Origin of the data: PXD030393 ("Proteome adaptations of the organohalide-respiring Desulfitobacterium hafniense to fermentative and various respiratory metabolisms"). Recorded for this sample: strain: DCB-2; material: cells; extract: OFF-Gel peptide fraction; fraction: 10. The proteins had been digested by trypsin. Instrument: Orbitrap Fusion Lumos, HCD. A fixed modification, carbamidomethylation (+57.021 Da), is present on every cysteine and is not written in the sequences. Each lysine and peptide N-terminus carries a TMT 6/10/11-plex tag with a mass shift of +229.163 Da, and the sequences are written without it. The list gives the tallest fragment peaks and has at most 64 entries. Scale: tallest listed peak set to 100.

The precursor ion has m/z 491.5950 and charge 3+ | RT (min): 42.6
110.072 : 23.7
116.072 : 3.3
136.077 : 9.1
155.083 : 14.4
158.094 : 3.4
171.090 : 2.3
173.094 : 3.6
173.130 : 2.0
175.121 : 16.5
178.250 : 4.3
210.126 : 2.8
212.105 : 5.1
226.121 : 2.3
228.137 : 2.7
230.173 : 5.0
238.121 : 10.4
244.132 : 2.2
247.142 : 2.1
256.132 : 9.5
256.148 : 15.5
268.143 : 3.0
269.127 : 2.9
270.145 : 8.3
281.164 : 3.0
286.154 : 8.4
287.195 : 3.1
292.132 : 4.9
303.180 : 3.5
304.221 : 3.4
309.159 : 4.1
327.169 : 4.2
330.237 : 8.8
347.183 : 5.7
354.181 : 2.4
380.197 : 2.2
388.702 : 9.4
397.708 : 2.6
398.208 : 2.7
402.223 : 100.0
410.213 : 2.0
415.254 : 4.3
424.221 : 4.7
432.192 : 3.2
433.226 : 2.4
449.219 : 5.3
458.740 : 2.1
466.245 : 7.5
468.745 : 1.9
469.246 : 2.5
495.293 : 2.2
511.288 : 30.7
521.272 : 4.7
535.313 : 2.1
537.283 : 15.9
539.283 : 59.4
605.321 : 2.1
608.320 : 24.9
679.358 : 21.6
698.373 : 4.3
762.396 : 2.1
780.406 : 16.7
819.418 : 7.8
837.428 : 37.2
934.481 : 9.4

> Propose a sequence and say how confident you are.
  GDHPGTAAAYQR: 0.90

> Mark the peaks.
* 110.072 = imm(H)
* 136.077 = imm(Y)
* 155.083 = internal-PG
* 158.094 = y1-NH3
* 173.094 = internal-TA
* 175.121 = y1
* 226.121 = internal-TAA-H2O
* 230.173 = intact tag
* 238.121 = internal-PGT-H2O
* 244.132 = internal-TAA
* 256.132 = internal-PGT
* 270.145 = b3^2+
* 286.154 = y2-NH3
* 287.195 = b1
* 292.132 = internal-YQ
* 303.180 = y2
* 327.169 = internal-PGTA
* 347.183 = b5^2+
* 388.702 = b6-H2O^2+
* 397.708 = b6^2+
* 398.208 = internal-PGTAA
* 402.223 = b2
* 410.213 = y8-H2O^2+
* 424.221 = b7-H2O^2+
* 433.226 = b7^2+
* 449.219 = y3-NH3
* 458.740 = y9-H2O^2+
* 466.245 = y3
* 468.745 = b8^2+
* 469.246 = internal-PGTAAA
* 511.288 = a3
* 521.272 = b3-H2O
* 537.283 = y4
* 539.283 = b3
* 608.320 = y5
* 679.358 = y6
* 762.396 = y7-H2O
* 780.406 = y7
* 819.418 = y8-H2O
* 837.428 = y8
* 934.481 = y9

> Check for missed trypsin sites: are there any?
It has none.

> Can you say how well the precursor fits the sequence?
The calculated value is m/z 491.5863, and the resulting error is +17.7 ppm.

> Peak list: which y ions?
y1, y2, y3, y4, y5, y6, y7, y8 and y9.

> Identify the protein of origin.
aminodeoxychorismate synthase (Dhaf_4443, B8FVP6), residues 404 to 415.